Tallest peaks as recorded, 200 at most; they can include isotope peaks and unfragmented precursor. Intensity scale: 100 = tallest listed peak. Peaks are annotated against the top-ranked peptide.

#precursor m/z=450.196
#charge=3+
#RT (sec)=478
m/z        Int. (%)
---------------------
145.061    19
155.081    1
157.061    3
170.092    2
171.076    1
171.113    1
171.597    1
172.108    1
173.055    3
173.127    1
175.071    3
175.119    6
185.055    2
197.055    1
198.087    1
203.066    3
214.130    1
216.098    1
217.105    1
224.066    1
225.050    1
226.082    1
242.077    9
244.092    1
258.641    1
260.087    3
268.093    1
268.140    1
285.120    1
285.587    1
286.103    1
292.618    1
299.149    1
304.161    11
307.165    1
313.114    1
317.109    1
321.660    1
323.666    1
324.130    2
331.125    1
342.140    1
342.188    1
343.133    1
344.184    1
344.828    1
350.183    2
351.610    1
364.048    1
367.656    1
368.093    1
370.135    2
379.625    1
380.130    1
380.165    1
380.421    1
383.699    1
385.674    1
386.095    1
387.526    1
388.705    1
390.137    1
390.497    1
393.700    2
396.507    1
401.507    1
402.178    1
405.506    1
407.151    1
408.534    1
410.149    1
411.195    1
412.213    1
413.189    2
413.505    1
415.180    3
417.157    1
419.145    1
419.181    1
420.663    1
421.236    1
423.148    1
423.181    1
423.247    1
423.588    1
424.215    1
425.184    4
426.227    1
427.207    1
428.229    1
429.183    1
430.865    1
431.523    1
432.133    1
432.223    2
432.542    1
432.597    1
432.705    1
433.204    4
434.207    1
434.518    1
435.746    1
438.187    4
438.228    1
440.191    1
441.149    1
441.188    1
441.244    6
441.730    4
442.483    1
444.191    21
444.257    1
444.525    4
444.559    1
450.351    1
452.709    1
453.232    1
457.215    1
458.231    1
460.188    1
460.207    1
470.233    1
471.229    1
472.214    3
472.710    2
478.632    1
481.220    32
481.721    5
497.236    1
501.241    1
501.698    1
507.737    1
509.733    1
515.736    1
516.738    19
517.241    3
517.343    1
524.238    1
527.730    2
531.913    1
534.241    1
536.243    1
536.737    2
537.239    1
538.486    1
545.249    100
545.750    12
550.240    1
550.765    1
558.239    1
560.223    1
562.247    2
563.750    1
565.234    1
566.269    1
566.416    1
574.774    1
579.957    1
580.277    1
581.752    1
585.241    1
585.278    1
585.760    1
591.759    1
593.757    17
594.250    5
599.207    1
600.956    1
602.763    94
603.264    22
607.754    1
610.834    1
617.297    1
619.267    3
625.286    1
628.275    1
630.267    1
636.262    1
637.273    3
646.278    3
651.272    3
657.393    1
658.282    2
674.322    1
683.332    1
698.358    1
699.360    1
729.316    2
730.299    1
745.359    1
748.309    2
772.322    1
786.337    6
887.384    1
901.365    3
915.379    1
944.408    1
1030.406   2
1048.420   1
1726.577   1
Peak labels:
ion	m/z
b2	145.061
int(DG)	173.055
int(SD-28)	175.071
y1	175.119
int(SD-18)	185.055
int(SD)	203.066
int(GR)	214.130
y3^2+	217.105
b3-18	242.077
int(DGA)	244.092
b3	260.087
y2	304.161
b4	317.109
int(SDGA)	331.125
int(GAGR)	342.188
b5-18	370.135
y11^3+	402.178
y3	433.204
y3 13C	434.207
p-18^3+	444.191
p-18^3+ 13C	444.525
y7^2+	452.709
y8-18^2+	472.214
y8-17^2+	472.710
y8^2+	481.220
y8^2+ 13C	481.721
y9-18^2+	507.737
y9^2+	516.738
y9^2+ 13C	517.241
y10-18^2+	536.243
y10-17^2+	536.737
y10-17^2+ 13C	537.239
y10^2+	545.249
y10^2+ 13C	545.750
y4	562.247
y11-18^2+	593.757
y11-17^2+	594.250
y11^2+	602.763
y11^2+ 13C	603.264
y5	619.267
y12-18^2+	637.273
y12^2+	646.278
y6	748.309
y7-17	887.384
y8-17	944.408
Proposed peptide: GSDGAGREGEEER
P(correct): 0.99
Modifications: none
Chemical formula: C50H81N19O25
Calculated mass: 1347.5651 Da
Explained intensity: 74%
Source protein: AP2 domain transcription factor AP2XI-2 (AP2XI2, A0A125YJB8)
Neutral mass: 1347.566 Da

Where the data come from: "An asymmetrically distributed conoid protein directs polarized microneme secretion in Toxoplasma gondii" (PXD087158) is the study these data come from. Source organism: Toxoplasma gondii ME49. Sample details: extract: streptavidin enrichment of biotinylated proteins, in-gel tryptic digest. Proteolysis: trypsin.